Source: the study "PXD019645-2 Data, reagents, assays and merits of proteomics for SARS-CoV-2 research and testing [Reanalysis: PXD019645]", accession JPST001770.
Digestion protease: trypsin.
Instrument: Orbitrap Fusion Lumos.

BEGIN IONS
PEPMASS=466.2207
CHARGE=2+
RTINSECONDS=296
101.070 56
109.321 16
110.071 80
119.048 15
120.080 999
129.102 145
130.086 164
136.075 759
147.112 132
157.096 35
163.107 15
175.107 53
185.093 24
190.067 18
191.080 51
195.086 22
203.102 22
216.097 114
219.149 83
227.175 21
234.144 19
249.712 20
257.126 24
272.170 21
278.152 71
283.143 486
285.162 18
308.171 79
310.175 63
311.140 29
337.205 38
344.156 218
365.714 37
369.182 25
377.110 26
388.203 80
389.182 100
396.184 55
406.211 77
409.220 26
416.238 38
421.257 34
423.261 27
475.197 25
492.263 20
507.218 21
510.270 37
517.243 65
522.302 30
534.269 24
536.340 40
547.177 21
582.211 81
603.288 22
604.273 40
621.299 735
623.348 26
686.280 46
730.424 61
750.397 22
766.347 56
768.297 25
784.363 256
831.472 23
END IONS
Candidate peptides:
1. FYSQQMK - 99%
Chemical formula: C42H62N10O12S
Theoretical neutral mass: 930.4269 Da
Explained intensity: 77%
Cleavages seen: 6 of 6
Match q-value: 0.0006
Precursor neutral mass: 930.427 Da
Ions assigned: 101.070 [imm Q], 120.080 [imm F], 129.102 [y1-H2O], 130.086 [y1-NH3], 136.075 [imm Y], 147.112 [y1], 216.097 [internal SQ], 257.126 [internal QQ], 278.152 [y2], 283.143 [a2], 311.140 [b2], 344.156 [internal SQQ], 388.203 [y3-H2O], 389.182 [y3-NH3], 406.211 [y3], 475.197 [internal SQQM], 507.218 [internal YSQQ], 517.243 [y4-NH3], 534.269 [y4], 603.288 [y5-H2O], 604.273 [y5-NH3], 621.299 [y5], 766.347 [y6-H2O], 768.297 [b6-NH3], 784.363 [y6]